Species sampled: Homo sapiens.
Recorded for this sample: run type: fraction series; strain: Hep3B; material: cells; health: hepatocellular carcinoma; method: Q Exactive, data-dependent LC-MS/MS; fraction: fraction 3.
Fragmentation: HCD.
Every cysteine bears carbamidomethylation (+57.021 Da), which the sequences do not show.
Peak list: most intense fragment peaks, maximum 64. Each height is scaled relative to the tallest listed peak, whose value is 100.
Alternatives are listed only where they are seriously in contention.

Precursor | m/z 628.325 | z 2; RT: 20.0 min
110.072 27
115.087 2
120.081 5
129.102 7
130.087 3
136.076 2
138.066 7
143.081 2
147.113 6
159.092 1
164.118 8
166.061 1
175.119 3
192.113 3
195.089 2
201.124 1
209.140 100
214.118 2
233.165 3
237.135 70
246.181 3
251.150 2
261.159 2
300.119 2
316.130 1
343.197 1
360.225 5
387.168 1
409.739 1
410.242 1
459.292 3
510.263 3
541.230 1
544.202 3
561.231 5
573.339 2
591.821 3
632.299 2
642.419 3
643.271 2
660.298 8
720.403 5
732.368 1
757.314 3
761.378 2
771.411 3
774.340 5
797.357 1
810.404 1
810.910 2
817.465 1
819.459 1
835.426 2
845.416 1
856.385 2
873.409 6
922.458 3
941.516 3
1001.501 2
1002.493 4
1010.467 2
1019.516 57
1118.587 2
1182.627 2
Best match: HVPSDFNVNVK - secure, 99%
Matched intensity: 78%; From protein: Keratin, type I cytoskeletal 23 (KRT23, Q9C075); Protein positions: 218-228; Neutral mass: 1254.635 Da
Explained peaks:
110.072 27 H immonium
115.087 2 ?
120.081 5 F immonium
129.102 7 y1-H2O
130.087 3 y1-NH3
136.076 2 ?
138.066 7 ?
143.081 2 ?
147.113 6 y1
159.092 1 ?
164.118 8 ?
166.061 1 ?
175.119 3 ?
192.113 3 ?
195.089 2 ?
201.124 1 ?
209.140 100 a2
214.118 2 int NV
233.165 3 ?
237.135 70 b2
246.181 3 y2
251.150 2 ?
261.159 2 ?
300.119 2 int PSD
316.130 1 ?
343.197 1 y3-NH3
360.225 5 y3
387.168 1 ?
409.739 1 ?
410.242 1 ?
459.292 3 y4
510.263 3 y9(2+)
541.230 1 ?
544.202 3 ?
561.231 5 int PSDFN
573.339 2 y5
591.821 3 ?
632.299 2 ?
642.419 3 ?
643.271 2 ?
660.298 8 int PSDFNV
720.403 5 y6
732.368 1 ?
757.314 3 ?
761.378 2 ?
771.411 3 ?
774.340 5 ?
797.357 1 b7
810.404 1 ?
810.910 2 ?
817.465 1 ?
819.459 1 ?
835.426 2 y7
845.416 1 ?
856.385 2 ?
873.409 6 ?
922.458 3 y8
941.516 3 ?
1001.501 2 y9-H2O
1002.493 4 y9-NH3
1010.467 2 b9
1019.516 57 y9
1118.587 2 y10
1182.627 2 ?